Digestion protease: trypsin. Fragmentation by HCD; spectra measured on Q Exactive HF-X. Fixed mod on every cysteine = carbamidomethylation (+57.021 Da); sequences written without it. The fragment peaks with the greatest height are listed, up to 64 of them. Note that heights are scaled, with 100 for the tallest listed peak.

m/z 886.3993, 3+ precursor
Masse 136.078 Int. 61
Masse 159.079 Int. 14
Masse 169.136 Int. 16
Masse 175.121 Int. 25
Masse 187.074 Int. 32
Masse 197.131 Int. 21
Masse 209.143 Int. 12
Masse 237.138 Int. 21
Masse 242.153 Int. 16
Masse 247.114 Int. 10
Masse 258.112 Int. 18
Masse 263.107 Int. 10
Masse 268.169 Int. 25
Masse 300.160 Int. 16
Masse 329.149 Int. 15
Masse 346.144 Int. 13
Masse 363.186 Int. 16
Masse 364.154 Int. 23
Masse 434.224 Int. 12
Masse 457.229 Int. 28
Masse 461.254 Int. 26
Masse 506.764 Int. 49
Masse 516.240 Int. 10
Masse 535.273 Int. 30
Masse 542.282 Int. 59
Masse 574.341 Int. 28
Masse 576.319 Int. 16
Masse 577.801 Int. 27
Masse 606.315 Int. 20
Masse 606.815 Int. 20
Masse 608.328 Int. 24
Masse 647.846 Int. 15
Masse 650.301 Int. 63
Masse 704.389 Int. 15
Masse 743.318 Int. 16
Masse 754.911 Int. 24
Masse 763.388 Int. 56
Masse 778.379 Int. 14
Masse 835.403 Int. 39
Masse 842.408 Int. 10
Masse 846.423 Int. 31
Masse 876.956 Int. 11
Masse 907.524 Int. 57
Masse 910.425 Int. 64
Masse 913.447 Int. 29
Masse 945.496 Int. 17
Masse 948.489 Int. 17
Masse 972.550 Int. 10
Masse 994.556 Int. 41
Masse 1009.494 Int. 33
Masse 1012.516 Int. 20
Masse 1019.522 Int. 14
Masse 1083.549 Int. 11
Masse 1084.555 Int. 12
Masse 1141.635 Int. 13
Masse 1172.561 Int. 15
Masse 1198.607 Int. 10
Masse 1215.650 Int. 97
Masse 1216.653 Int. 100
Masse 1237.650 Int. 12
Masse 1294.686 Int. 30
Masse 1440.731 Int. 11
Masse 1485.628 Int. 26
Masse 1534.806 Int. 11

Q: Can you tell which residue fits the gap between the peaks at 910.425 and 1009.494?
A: Subtraction gives 99.069, which matches the residue mass of valine (V) (99.068).

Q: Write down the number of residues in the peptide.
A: Peptide length = 23 residues.

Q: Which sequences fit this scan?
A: DAIDTPHTFDDQEYVM[Oxidation]IDTAGMR
ID confidence: very strong

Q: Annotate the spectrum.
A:
y1 +R	175.121
y3 +GM	363.186
y4 +A	434.224
y5 +T	535.273
y6 +D	650.301
y7 +I	763.388
y8 +M[Oxidation]	910.425
y9 +V	1009.494
y10 +Y	1172.561
b2 +DA	187.074
b3 +I	300.160
b5 +DT	516.240
b13	1485.628
b13++	743.318
y8-CH4SO	846.423
y9-CH4SO	945.496
a2	159.079
imm(Y)	136.078
Apparently also in the isolation window: FDTLGGWSPHVLSAQR/2 at m/z 885.96, with b2 263.107, b3 364.154, y4 461.254, y5 574.341, y8 907.524, y9 994.556, y12 1294.686